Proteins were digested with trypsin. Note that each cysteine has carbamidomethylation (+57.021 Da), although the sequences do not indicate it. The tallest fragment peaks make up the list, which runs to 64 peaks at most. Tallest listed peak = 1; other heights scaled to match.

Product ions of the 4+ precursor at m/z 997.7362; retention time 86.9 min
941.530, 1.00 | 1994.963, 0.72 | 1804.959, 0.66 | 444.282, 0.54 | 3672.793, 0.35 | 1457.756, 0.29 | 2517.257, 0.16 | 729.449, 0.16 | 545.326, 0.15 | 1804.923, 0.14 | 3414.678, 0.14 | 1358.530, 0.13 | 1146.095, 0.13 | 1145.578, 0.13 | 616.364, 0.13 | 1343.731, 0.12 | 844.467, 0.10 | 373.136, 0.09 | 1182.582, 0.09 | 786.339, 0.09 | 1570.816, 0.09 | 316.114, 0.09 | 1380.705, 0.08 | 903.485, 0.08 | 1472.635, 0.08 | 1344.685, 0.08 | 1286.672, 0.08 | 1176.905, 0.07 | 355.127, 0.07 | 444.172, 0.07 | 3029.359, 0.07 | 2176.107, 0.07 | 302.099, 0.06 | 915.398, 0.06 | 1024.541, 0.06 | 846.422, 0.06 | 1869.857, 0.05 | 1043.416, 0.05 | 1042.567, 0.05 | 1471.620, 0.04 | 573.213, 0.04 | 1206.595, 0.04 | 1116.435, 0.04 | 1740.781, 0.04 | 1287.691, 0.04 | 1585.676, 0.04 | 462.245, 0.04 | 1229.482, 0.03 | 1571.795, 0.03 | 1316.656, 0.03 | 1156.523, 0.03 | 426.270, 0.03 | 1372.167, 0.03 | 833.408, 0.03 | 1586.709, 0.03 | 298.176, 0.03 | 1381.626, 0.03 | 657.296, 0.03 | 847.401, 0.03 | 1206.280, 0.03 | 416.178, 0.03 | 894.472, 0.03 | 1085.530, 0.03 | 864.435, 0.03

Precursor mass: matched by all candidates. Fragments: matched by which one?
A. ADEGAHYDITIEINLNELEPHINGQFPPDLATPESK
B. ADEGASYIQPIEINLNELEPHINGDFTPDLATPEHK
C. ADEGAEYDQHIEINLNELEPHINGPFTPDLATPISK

Result: C, ADEGAEYDQHIEINLNELEPHINGPFTPDLATPISK.

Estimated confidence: 99%
Peak annotations: {"298.176": "internal PIS", "302.099": "internal DEG", "316.114": "b3", "355.127": "b4-18", "373.136": "b4", "416.178": "a5", "426.270": "y4-18", "444.172": "b5", "444.282": "y4", "462.245": "internal PHIN", "545.326": "y5", "573.213": "b6", "616.364": "y6", "729.449": "y7", "844.467": "y8", "894.472": "y17-17(2+)", "941.530": "y9", "1042.567": "y10", "1116.435": "b10", "1145.578": "y21(2+)", "1229.482": "b11", "1343.731": "y13", "1358.530": "b12", "1457.756": "y14", "1471.620": "b13", "1585.676": "b14", "1804.959": "y17", "2176.107": "y20", "2517.257": "y23", "3029.359": "b27-18", "3672.793": "y33"}